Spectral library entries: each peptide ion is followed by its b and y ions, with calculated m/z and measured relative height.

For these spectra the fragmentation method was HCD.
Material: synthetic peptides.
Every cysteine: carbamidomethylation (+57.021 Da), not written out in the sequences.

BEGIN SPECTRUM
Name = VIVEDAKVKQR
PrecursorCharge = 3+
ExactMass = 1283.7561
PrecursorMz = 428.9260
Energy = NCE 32
#Product m/z	intensity (%)	Annotation
175.119	39	y1
213.160	18	b2
303.178	6	y2
329.722	5	y5++
365.240	23	y6++
422.754	25	y7++
431.272	21	y3
487.275	31	y8++
530.341	29	y4
536.809	100	y9++
556.298	7	b5
593.351	19	y10++
658.436	14	y5
729.473	15	y6
844.500	28	y7
973.543	16	y8
END SPECTRUM

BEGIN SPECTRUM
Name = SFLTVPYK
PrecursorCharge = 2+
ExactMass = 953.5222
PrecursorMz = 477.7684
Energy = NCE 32
#Product m/z	intensity (%)	Annotation
147.113	7	y1
235.108	28	b2
310.176	9	y2
348.192	1	b3
407.229	100	y3
506.297	12	y4
607.345	21	y5
720.429	43	y6
END SPECTRUM

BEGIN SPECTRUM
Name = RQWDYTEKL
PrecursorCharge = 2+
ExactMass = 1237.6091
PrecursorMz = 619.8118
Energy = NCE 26
#Product m/z	intensity (%)	Annotation
132.102	2	y1
260.197	28	y2
285.167	2	b2
389.239	6	y3
425.696	2	b6++
471.246	3	b3
490.287	3	y4
554.265	4	b8++
586.273	31	b4
653.350	14	y5
749.337	18	b5
768.377	1	y6
850.384	29	b6
979.427	100	b7
1107.522	5	b8
END SPECTRUM

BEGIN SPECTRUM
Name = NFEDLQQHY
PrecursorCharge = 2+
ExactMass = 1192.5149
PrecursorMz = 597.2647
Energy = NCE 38
#Product m/z	intensity (%)	Annotation
182.081	9	y1
262.119	18	b2
319.140	100	y2
391.161	9	b3
447.199	10	y3
506.188	2	b4
575.257	6	y4
688.341	10	y5
803.368	14	y6
932.411	9	y7
END SPECTRUM

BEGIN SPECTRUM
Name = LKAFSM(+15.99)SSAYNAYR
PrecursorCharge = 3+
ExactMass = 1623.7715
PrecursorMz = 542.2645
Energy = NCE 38
#Product m/z	intensity (%)	Annotation
175.119	42	y1
242.186	13	b2
313.223	4	b3
338.182	21	y2
343.666	2	y5++
347.683	4	b6++
391.199	1	b7++
409.219	43	y3
460.292	3	b4
523.262	100	y4
547.324	6	b5
686.326	94	y5
694.359	5	b6
757.363	61	y6
781.391	3	b7
844.395	21	y7
868.423	3	b8
931.427	23	y8
939.460	4	b9
END SPECTRUM

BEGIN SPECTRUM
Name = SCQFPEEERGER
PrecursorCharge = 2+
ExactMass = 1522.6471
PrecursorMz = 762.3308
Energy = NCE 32
#Product m/z	intensity (%)	Annotation
175.119	100	y1
248.070	88	b2
361.183	16	y3
376.129	96	b3
501.236	67	y8++
517.284	18	y4
523.197	20	b4
574.770	24	y9++
638.799	22	y10++
646.327	27	y5
718.815	16	y11++
1001.465	71	y8
1349.543	16	b11
END SPECTRUM